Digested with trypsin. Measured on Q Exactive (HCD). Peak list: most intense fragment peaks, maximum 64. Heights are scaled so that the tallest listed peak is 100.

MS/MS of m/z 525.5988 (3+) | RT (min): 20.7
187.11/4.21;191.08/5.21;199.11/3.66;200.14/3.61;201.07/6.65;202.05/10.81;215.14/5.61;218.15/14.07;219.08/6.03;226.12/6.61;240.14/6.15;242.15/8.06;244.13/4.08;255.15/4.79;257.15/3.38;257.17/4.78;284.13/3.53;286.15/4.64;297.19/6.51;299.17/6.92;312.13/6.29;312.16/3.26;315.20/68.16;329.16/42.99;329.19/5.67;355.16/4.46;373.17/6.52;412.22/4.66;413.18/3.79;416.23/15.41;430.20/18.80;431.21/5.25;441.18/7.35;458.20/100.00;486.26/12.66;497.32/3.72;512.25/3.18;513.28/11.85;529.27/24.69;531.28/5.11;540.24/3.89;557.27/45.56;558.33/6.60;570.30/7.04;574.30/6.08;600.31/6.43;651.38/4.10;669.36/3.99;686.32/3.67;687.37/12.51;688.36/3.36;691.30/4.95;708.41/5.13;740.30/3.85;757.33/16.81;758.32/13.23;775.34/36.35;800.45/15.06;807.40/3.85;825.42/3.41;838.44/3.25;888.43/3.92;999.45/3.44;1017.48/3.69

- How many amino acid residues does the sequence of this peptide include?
  It has 13 residues.

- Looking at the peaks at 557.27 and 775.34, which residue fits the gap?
  The gap amounts to 218.07; the matching residue is tryptophan (W) with dioxidation at residue mass 218.07.

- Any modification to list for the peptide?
  Yes, list dioxidation on W6.

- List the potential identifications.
  1. RGDEVW[Dioxidation]IEKDPAK, 90%

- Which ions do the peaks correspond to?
  200.14	y2-H2O+
218.15	y2+
244.13	int(KD)
284.13	int(DPA)
297.19	y3-H2O+
312.13	b3-NH3+
315.20	y3+
329.16	b3+
355.16	int(EKD-H2O)
373.17	int(EKD)
412.22	y4-H2O+
441.18	b4-NH3+
458.20	b4+
486.26	int(IEKD)
529.27	a5+
540.24	b5-NH3+
557.27	b5+
558.33	y5+
669.36	y6-H2O+
687.37	y6+
757.33	b6-H2O+
758.32	b6-NH3+
775.34	b6+
800.45	y7+
888.43	b7+
999.45	b8-H2O+
1017.48	b8+

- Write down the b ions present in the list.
  b3, b4, b5, b6, b7 and b8.

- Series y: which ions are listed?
  y2, y3, y5, y6 and y7.

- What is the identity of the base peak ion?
  m/z 458.20 represents b4+, namely the first 4 residues (RGDE), charge 1+.

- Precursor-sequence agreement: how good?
  Calculated m/z 525.5985 implies an error of +0.6 ppm.